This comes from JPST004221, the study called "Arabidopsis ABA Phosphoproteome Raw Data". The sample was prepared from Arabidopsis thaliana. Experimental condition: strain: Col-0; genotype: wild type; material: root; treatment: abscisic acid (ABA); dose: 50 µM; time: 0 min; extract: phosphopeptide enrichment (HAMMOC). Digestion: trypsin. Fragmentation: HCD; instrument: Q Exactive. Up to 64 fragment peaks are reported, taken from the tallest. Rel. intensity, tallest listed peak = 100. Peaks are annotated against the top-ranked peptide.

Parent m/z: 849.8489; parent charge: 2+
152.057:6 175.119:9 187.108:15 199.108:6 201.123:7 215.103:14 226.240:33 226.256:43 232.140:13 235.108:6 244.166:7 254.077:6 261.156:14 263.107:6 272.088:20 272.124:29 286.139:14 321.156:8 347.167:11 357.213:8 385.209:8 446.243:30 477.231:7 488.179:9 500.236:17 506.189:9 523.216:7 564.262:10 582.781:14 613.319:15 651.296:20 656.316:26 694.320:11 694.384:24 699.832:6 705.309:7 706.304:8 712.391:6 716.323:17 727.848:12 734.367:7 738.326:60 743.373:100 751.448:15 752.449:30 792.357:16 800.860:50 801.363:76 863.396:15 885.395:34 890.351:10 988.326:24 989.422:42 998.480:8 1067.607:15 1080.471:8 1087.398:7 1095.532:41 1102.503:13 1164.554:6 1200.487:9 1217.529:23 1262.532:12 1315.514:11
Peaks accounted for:
261.156  y2
477.231  y4
564.262  y5
651.296  y6
738.326  y7
885.395  y8
998.480  y9
1095.532  y10
1262.532  y11
705.309  y12²⁺
1164.554  y11-H3PO4
582.781  y11-H3PO4²⁺
656.316  y12-H3PO4²⁺
699.832  y13-H3PO4²⁺
272.088  b3-H2O
506.189  b5-H3PO4
716.323  b7-H3PO4
863.396  b8-H3PO4
800.860  p-H3PO4²⁺
801.363  p-H3PO4²⁺ iso1
Proposed peptides:
1) DSSFS(ph)PLFSSSSENK: confident, 99%
PTMs: phosphorylation on S5; Formula: C69H104N17O31P; Theoretical neutral mass: 1697.6822 Da; Mass error: +0.6 ppm; Matched intensity: 39%; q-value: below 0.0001; Observed mass: 1697.683 Da